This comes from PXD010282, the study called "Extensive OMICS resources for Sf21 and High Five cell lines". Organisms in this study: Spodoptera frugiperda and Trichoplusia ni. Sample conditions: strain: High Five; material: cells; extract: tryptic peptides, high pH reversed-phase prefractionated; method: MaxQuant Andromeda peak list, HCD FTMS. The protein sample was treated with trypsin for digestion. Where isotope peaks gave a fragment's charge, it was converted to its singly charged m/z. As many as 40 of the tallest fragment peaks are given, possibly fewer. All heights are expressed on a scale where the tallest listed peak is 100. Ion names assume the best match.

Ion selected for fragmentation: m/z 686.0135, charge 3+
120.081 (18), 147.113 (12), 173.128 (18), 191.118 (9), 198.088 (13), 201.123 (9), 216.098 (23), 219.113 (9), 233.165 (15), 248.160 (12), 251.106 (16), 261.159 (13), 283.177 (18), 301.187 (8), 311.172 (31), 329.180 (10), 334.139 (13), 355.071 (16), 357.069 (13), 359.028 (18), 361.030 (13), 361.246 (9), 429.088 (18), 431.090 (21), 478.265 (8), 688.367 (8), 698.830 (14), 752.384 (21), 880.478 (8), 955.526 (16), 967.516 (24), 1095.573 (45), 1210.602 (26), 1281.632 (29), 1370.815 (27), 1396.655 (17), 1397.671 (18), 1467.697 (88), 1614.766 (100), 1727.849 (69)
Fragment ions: 120.081 -> F immonium, 147.113 -> y1, 173.128 -> internal-SI-CO, 191.118 -> internal-FA-CO, 198.088 -> b3-H2O, 201.123 -> internal-SI, 216.098 -> b3, 219.113 -> internal-FA, 233.165 -> internal-LF-CO, 248.160 -> y2, 261.159 -> internal-LF, 301.187 -> a4, 311.172 -> b4-H2O, 329.180 -> b4, 334.139 -> internal-FAD, 361.246 -> y3, 698.830 -> y13 2+, 752.384 -> y6, 880.478 -> y7, 967.516 -> y8, 1095.573 -> y10, 1210.602 -> y11, 1281.632 -> y12, 1396.655 -> y13, 1467.697 -> y14, 1614.766 -> y15, 1727.849 -> y16
What it could be:
  GASILFADADGASKFEDLTK (confident)
Modified residues: none
Monoisotopic mass: 2055.0161 Da
Residues the ladder does not order: G1-S3, G11-A12, F15-D17